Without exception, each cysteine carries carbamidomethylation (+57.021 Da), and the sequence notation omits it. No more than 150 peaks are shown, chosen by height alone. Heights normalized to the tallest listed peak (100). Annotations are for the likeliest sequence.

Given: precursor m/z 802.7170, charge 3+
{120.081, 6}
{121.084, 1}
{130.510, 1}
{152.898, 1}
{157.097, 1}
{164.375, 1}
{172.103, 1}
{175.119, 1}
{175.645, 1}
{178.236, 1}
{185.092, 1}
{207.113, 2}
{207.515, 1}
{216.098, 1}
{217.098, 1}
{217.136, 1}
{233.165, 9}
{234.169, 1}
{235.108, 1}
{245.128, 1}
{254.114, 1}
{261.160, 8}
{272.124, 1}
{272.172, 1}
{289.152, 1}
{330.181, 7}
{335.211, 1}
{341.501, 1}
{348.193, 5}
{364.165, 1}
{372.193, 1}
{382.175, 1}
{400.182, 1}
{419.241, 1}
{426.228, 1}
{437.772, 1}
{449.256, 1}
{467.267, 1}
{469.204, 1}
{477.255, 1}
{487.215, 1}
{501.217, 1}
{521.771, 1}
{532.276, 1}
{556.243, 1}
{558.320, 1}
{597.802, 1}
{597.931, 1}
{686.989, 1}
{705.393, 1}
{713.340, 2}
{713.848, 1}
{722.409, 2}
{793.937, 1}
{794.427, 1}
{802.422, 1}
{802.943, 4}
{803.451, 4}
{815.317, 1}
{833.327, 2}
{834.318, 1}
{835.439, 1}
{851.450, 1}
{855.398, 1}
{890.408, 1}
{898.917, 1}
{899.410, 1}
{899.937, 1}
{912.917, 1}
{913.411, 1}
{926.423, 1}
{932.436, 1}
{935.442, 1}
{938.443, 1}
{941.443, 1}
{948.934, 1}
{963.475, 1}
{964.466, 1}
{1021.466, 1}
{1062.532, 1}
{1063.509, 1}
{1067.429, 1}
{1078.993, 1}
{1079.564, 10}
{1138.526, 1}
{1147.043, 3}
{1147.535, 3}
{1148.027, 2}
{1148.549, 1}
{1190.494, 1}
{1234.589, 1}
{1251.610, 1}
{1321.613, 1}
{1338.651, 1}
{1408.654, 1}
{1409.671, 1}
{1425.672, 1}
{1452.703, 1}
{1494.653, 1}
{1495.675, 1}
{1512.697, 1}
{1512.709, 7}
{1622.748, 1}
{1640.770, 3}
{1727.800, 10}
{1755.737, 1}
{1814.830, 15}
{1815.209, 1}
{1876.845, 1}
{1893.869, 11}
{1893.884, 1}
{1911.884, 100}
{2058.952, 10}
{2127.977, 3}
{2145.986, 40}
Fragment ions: 175.119 [y1 +R]; 272.172 [y2 +P]; 419.241 [y3 +F]; 722.409 [y5 +FR]; 851.450 [y6 +E]; 426.228 [y6++]; 1079.564 [y8 +VE]; 597.802 [y9++ +D]; 1251.610 [y10 +G]; 1338.651 [y11 +S]; 1425.672 [y12 +S]; 713.340 [y12++]; 1512.709 [y13 +S]; 1640.770 [y14 +Q]; 1727.800 [y15 +S]; 1814.830 [y16 +S]; 1911.884 [y17 +P]; 2058.952 [y18 +F]; 686.989 [y18+++]; 2145.986 [y19 +S]; 261.160 [b2 +IF]; 348.193 [b3 +S]; 558.320 [y4-NH3]; 1062.532 [y8-NH3]; 1234.589 [y10-NH3]; 1321.613 [y11-NH3]; 1495.675 [y13-NH3]; 1622.748 [y14-H2O]; 855.398 [y15-H2O++]; 898.917 [y16-H2O++]; 899.410 [y16-NH3++]; 1893.869 [y17-H2O]; 1021.466 [y18-NH3++]; 2127.977 [y19-H2O]; 330.181 [b3-H2O]; 477.255 [b4-H2O]; 233.165 [a2]; 157.097 [int(PS-CO)]; 185.092 [int(PS)]; 207.113 [int(FS-CO)]; 216.098 [int(SQ)]; 217.098 [int(FS-H2O)]; 217.136 [int(FP-CO)]; 235.108 [int(FS)]; 245.128 [int(FP)]; 254.114 [int(PSS-H2O)]; 272.124 [int(PSS)]; 364.165 [int(FSF-H2O)]; 382.175 [int(FSF)]; 400.182 [int(PSSQ)]; 487.215 [int(PSSQS)]; 120.081 [immonium F]; 121.084 [immonium F isotope]; 234.169 [a2 isotope]; 713.848 [y12++ isotope]
Hits:
1) IFSFPSSQSSSGDVEEFRFPR: 99%
PTMs: none
Molecular formula: C108H156N28O35
Monoisotopic mass: 2405.1288 Da
Mass error: +0.2 ppm
Matched intensity: 88%
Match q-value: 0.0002
Protein: Dipeptidyl peptidase 9 isoform X1 (LOC113505436, A0A7E5WSV8)
Protein's organism: Trichoplusia ni

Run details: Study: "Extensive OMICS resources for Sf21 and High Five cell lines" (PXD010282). Species in the dataset: Spodoptera frugiperda and Trichoplusia ni. The protein sample was treated with trypsin for digestion. Processing: isotope clusters collapsed and converted to charge 1; other peaks left as measured.